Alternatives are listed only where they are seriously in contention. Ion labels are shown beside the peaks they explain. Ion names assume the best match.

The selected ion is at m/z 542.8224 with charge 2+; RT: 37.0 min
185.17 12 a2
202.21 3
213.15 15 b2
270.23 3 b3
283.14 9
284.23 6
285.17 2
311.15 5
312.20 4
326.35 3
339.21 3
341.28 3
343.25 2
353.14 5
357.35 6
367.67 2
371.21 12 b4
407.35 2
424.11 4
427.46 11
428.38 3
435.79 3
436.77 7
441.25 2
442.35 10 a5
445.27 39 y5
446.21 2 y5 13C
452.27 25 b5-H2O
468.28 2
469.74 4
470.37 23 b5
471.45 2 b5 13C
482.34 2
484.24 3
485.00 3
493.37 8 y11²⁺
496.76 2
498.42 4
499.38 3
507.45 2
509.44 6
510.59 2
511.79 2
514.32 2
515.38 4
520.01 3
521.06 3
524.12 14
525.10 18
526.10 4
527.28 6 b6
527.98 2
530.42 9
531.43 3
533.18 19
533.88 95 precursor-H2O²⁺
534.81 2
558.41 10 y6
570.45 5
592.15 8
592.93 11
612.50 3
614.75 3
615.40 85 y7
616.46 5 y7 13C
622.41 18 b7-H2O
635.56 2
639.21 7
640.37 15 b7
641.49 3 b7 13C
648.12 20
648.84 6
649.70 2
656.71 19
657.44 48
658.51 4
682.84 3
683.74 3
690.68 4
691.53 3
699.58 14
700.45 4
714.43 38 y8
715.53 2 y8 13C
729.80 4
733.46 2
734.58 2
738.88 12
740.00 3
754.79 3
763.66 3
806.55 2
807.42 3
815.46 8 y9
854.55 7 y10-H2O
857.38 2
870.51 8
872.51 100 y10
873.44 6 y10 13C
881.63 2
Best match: VIGTVGLPGSGK
Confidence: confident
Modifications: none
Molecular formula: C48H85N13O15
Calculated mass: 1083.6288 Da
Mass error: +1.3 ppm
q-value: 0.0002
From protein: Flagellar hook-basal body complex protein FliE (fliE, A0A558GAD8)
Location: 3-14

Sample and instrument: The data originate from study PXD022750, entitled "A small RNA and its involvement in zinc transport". Sampled organism(s): Haloferax volcanii. Sample conditions: strain: H66; genotype: wild type; material: cells; extract: cytosolic fraction; medium: Hv-Ca medium with uracil; time: exponential phase (OD650 0.6-0.74). Proteins were digested with trypsin. The fragmentation method was CID, and the measurements were made on LTQ Orbitrap Velos. Expect fragment mass errors of up to 0.5 m/z.